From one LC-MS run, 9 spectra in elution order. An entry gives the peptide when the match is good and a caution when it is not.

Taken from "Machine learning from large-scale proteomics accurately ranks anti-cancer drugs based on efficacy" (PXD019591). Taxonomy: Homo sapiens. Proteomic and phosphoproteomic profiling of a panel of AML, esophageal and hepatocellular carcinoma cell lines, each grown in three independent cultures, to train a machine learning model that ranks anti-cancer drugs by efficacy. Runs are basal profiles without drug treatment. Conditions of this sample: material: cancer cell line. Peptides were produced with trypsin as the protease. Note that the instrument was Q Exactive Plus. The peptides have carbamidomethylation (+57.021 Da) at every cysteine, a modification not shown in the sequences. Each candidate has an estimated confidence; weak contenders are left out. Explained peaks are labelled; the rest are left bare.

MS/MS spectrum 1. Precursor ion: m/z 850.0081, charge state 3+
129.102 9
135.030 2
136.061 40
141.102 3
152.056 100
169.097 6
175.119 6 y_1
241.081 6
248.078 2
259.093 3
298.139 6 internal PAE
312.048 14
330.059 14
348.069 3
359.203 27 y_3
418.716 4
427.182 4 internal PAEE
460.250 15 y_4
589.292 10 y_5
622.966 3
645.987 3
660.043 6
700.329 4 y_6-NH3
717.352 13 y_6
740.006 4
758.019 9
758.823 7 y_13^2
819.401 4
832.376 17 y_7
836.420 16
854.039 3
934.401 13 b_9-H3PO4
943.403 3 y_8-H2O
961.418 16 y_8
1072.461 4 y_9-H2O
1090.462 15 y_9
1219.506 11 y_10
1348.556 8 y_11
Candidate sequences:
  AAKLS(ph)EGS(ph)QPAEEEEDQETPSR, probability 0.99
Chemical formula: C96H156N28O49P2
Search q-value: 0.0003
Residues the ladder does not order: A1-Q9, P10-A11, P20-S21

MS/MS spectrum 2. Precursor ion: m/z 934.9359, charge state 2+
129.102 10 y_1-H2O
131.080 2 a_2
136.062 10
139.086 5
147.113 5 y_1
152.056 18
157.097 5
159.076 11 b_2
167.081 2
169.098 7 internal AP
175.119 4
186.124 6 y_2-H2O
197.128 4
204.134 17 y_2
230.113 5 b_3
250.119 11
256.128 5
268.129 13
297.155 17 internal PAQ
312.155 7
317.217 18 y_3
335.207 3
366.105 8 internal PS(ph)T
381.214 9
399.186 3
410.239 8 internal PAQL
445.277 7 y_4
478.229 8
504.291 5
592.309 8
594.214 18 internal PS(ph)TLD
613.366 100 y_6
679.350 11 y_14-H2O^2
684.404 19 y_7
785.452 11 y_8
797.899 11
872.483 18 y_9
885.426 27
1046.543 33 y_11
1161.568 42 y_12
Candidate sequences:
  SAAPS(ph)TLDSSSTAPAQLGK, probability 0.55
  SAAPST(ph)LDSSSTAPAQLGK, probability 0.45

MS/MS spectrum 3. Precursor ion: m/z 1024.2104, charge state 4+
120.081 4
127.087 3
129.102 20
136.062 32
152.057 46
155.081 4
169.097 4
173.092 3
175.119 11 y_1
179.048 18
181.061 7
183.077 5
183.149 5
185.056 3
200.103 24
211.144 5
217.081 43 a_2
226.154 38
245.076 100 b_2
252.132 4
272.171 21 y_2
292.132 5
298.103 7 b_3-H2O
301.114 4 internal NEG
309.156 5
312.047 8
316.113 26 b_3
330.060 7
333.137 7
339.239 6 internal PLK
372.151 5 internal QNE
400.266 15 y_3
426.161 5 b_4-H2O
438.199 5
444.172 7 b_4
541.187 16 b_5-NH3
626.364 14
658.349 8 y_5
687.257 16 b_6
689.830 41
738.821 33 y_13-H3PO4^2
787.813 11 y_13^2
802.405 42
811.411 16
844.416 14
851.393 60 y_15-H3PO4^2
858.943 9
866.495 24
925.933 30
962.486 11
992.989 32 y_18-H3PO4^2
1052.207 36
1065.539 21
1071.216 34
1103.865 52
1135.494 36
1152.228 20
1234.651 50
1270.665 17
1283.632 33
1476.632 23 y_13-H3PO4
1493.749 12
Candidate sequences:
  DEAQNEGPATESEAPLKEDGLLPKPLS(ph)S(ph)GGEEEEKPR, probability 0.90
Chemical formula: C165H267N45O72P2
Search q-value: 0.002
Residues the ladder does not order: D1-E2, N5-E6, G7-K24, P25-E32

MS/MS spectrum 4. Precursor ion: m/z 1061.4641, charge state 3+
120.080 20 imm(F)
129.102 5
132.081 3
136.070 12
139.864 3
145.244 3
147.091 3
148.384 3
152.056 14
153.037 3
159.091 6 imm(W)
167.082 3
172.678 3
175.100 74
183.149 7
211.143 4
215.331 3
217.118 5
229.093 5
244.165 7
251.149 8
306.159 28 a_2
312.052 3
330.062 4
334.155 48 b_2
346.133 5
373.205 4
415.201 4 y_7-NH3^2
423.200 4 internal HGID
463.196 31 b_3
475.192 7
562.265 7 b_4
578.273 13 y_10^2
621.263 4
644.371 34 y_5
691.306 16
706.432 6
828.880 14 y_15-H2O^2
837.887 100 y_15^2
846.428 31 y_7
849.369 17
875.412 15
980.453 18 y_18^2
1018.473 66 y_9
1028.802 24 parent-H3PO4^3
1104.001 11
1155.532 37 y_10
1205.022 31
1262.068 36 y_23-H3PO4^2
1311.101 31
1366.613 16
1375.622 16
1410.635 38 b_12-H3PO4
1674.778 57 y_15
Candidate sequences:
  FWEVIS(ph)DEHGIDPTGTYHGDSDLQLDR, probability 0.90
Chemical formula: C136H197N36O51P
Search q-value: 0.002
Residues the ladder does not order: F1-W2, I5-H9, G10-D12, P13-Y17, G19-D20, S21-D22, L23-R27

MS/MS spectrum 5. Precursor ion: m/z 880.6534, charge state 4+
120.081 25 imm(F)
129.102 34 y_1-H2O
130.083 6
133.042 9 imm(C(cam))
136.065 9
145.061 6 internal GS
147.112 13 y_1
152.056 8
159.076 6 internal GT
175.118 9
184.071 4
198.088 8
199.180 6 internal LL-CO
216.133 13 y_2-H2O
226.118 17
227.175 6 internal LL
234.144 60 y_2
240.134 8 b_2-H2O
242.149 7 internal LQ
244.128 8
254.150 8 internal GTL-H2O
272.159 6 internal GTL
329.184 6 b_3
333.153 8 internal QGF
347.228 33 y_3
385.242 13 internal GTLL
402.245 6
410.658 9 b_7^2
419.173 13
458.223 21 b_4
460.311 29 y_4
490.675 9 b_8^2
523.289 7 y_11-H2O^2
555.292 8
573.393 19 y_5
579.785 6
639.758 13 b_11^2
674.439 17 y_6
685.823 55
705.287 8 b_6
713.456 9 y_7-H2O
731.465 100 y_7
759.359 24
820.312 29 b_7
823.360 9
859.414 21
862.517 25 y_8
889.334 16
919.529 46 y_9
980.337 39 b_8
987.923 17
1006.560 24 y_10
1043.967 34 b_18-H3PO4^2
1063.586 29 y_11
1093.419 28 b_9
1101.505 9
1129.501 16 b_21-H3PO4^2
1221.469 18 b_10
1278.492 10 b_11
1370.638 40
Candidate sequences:
  KEAESCDCLQGFQLTHS(ph)LGGGTGSGMGTLLISK, probability 0.45
  KEAESCDCLQGFQLT(ph)HSLGGGTGSGMGTLLISK, probability 0.35
  KEAESCDCLQGFQLT(ph)HSLGGGTGSGMGTLLLSK, probability 0.15

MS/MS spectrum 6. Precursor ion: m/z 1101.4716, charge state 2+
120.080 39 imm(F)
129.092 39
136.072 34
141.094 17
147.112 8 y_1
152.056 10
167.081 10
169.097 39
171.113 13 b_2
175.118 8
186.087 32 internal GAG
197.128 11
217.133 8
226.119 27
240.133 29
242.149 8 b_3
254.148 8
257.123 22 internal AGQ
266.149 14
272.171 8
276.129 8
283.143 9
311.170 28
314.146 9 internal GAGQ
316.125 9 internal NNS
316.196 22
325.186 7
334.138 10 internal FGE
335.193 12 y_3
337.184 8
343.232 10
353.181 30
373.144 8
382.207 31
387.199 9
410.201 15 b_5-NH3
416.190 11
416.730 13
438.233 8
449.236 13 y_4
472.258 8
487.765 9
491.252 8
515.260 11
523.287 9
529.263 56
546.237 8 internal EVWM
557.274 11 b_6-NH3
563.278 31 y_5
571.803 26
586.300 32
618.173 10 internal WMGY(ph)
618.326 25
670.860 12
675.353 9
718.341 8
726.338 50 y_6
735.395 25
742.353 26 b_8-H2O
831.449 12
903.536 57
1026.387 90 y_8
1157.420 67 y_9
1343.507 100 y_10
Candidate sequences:
  LGAGQFGEVWMGY(ph)YNNSTK, probability 0.98
Chemical formula: C96H137N24O32PS
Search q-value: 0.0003
Residues the ladder does not order: L1-G2, G4-V9, G12-Y13, S17-T18

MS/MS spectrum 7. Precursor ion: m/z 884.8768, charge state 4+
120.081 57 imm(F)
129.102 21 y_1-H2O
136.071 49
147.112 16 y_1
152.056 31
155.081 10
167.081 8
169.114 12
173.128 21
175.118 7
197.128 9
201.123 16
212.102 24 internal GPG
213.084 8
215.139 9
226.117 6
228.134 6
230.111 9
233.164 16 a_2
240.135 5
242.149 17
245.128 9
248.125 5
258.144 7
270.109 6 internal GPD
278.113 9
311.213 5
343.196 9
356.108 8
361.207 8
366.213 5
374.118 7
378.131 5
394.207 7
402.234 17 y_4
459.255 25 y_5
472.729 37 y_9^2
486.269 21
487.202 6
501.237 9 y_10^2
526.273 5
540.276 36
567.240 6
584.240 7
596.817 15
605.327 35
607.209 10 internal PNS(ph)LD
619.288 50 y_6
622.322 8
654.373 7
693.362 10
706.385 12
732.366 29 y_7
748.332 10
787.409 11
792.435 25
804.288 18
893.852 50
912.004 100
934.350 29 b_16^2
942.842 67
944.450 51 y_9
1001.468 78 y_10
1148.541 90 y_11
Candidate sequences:
  LFPNS(ph)LDQTDMHGDSEYNIMFGPDICGPGTK, probability 0.30
  LFPNSLDQTDMHGDS(ph)EYNIMFGPDICGPGTK, probability 0.20
  LFPNSLDQTDMHGDSEY(ph)NIMFGPDICGPGTK, probability 0.20
  LFPNSLDQT(ph)DMHGDSEYNIMFGPDICGPGTK, probability 0.15

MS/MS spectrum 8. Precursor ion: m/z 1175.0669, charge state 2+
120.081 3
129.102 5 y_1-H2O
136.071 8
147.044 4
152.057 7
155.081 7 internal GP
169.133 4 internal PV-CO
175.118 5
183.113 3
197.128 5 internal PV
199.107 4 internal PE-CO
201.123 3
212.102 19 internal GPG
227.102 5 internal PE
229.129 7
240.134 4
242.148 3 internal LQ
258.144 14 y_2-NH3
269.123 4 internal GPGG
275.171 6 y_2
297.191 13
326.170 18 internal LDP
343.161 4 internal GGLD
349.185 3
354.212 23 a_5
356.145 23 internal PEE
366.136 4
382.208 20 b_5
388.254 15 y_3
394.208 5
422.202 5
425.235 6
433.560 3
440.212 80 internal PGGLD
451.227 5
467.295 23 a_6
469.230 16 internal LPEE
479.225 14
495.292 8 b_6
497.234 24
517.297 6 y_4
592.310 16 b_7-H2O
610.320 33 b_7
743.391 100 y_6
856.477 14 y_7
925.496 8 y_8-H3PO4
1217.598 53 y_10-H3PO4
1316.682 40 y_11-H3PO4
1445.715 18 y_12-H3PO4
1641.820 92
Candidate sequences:
  LGPGGLDPVEVYES(ph)LPEELQK, probability 0.99
Chemical formula: C102H162N23O38P
Residues the ladder does not order: L1-G5, P8-S14, P16-E17, Q20-K21

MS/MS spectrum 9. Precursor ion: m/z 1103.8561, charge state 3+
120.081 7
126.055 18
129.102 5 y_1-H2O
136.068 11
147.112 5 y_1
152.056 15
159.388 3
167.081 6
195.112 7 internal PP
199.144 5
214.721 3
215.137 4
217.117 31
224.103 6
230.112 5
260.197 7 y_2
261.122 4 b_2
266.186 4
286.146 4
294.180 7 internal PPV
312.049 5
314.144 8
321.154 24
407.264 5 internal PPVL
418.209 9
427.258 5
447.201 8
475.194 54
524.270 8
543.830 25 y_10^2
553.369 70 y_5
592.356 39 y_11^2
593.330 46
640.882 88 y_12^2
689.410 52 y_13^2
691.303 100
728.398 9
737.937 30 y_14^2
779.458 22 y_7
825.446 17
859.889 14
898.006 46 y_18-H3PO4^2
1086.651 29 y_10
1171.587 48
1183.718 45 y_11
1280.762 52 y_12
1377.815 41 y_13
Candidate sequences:
  YPLCS(ph)ADAAVSTTPPGS(ph)PPPPPPLPEPPVLK, probability 0.30
  YPLCSADAAVSTT(ph)PPGS(ph)PPPPPPLPEPPVLK, probability 0.30
  YPLCSADAAVS(ph)TTPPGS(ph)PPPPPPLPEPPVLK, probability 0.20
  YPLCSADAAVST(ph)TPPGS(ph)PPPPPPLPEPPVLK, probability 0.05